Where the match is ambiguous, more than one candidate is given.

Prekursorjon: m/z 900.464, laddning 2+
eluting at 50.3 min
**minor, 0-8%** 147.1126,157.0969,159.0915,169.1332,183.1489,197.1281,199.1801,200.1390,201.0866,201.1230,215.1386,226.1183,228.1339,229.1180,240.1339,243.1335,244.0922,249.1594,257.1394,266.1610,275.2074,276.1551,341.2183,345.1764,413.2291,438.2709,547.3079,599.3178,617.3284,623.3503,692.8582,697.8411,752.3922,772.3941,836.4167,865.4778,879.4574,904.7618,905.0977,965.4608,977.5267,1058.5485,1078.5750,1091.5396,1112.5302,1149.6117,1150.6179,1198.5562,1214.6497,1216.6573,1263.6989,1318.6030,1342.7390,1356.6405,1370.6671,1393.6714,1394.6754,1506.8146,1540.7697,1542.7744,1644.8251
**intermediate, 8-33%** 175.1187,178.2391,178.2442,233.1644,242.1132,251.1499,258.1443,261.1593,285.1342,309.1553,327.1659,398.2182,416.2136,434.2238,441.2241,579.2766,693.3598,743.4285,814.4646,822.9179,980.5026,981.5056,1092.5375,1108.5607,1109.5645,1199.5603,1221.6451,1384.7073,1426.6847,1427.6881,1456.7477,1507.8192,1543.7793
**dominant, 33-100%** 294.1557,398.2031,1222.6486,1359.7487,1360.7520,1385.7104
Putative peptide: (carb)-ITSAYLQDIENAYKK, probable
Modifications: carbamylation on the N-terminus
Elemental formula: C80H126N20O27
Explained intensity: 20%
Cleavages seen: 13 of 14
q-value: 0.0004
Stretches of unproven order: N11-A12
Fragment ions:
147.1126 y1
157.0969 b1
240.1339 b2-H2O
258.1443 b2
275.2074 y2
327.1659 b3-H2O
345.1764 b3
398.2031 b4-H2O
416.2136 b4
438.2709 y3
579.2766 b5
623.3503 y5
692.8582 y11++
752.3922 y6
865.4778 y7
980.5026 y8
1091.5396 y9-NH3
1108.5607 y9
1221.6451 y10
1384.7073 y11
1542.7744 y13

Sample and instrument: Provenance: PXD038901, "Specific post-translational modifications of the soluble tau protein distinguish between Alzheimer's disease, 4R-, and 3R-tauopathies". Taxon: Homo sapiens. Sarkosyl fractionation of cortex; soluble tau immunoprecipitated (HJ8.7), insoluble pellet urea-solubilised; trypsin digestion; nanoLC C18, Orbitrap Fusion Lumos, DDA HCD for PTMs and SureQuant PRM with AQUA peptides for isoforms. Sample details: material: post mortem brain cortex. Digestion protease: trypsin. Spectra were acquired by HCD fragmentation; the instrument was Orbitrap Fusion Lumos.